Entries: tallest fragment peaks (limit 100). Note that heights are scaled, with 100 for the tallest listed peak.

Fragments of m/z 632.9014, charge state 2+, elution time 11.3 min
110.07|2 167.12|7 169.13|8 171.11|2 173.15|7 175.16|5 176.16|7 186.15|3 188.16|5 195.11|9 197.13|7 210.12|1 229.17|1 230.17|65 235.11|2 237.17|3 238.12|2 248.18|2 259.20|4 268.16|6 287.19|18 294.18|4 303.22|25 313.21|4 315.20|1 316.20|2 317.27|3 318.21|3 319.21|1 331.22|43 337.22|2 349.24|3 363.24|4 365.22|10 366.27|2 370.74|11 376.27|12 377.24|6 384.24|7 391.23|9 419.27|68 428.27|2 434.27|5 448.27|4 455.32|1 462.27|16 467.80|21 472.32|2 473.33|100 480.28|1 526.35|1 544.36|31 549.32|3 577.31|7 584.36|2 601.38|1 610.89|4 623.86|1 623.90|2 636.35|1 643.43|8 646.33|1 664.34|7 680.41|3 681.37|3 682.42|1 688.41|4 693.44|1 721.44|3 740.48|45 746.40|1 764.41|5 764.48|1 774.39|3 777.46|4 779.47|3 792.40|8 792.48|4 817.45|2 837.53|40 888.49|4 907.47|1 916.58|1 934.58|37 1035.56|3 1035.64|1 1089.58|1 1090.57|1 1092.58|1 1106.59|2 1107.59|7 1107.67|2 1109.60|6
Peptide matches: {"(+229.16)-TPPPVAPK(+229.16)": "99%"}
Formula: C54[13C]8H103N11[15N]2O14; Monoisotopic mass: 1263.7957 Da; Precursor neutral mass: 1263.788 Da; Order taken from the database: none
Annotated peaks: 167.12 -> internal-PP-CO, 169.13 -> internal-PV-CO, 171.11 -> internal-VA, 195.11 -> internal-PP, 197.13 -> internal-PV, 230.17 -> cleaved tag, 268.16 -> internal-PVA, 294.18 -> internal-PPV, 303.22 -> a_1, 331.22 -> b_1, 365.22 -> internal-PPVA, 370.74 -> y_5(2+), 376.27 -> y_1, 391.23 -> internal-PPPV, 419.27 -> y_6(2+), 428.27 -> b_2, 455.32 -> y_2-H2O, 462.27 -> internal-PPPVA, 467.80 -> y_7(2+), 473.33 -> y_2, 526.35 -> y_3-H2O, 544.36 -> y_3, 623.90 -> parent-H2O(2+), 643.43 -> y_4, 693.44 -> a_5, 721.44 -> b_5, 740.48 -> y_5, 764.48 -> a_6, 792.48 -> b_6, 837.53 -> y_6, 934.58 -> y_7

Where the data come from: Proteins were digested with trypsin. Tandem mass spectra were obtained by HCD.